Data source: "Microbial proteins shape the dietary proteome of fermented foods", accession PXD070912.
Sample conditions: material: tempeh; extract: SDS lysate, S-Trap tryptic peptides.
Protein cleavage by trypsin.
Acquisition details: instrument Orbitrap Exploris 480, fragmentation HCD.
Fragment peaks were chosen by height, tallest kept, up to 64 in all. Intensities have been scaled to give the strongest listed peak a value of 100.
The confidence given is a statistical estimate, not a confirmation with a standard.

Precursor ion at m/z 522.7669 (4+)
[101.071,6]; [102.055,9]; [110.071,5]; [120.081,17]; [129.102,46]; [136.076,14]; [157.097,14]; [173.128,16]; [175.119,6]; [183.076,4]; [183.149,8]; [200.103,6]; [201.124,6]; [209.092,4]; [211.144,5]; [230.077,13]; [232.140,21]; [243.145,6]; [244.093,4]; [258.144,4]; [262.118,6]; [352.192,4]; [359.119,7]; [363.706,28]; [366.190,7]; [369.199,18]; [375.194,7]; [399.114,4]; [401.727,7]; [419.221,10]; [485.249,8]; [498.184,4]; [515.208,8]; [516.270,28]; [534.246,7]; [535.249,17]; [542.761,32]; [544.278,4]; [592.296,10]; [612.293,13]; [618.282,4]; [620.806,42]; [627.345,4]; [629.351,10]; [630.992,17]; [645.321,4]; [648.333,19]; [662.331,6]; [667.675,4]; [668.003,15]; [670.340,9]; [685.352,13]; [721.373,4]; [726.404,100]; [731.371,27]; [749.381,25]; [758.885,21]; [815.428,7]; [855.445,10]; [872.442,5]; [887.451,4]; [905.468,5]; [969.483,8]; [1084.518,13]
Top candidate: NKEYLTVGVDNEPIFHGR
Probability correct: 0.98
Modifications: none
Calculated mass: 2087.0436 Da
Matched intensity: 80%
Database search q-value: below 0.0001
Observed mass: 2087.038 Da
Peak identities: imm. E = 102.055; imm. H = 110.071; imm. F = 120.081; int. VG-CO = 129.102; imm. Y = 136.076; int. VG = 157.097; int. TV-CO = 173.128; y1 = 175.119; int. PI-CO = 183.149; int. TV = 201.124; int. PI = 211.144; int. DN = 230.077; y2 = 232.140; b2 = 243.145; int. NE = 244.093; int. KE = 258.144; int. DNE = 359.119; y6²⁺ = 363.706; b6-H2O²⁺ = 366.190; y3 = 369.199; b6²⁺ = 375.194; y7-H2O²⁺ = 419.221; y8²⁺ = 485.249; y4 = 516.270; y9-NH3²⁺ = 534.246; b4 = 535.249; y9²⁺ = 542.761; y10²⁺ = 592.296; y11-NH3²⁺ = 612.293; y11²⁺ = 620.806; y5 = 629.351; b5 = 648.333; y12²⁺ = 670.340; y6 = 726.404; b6-H2O = 731.371; b6 = 749.381; y7 = 855.445; b8 = 905.468; y8 = 969.483; y9 = 1084.518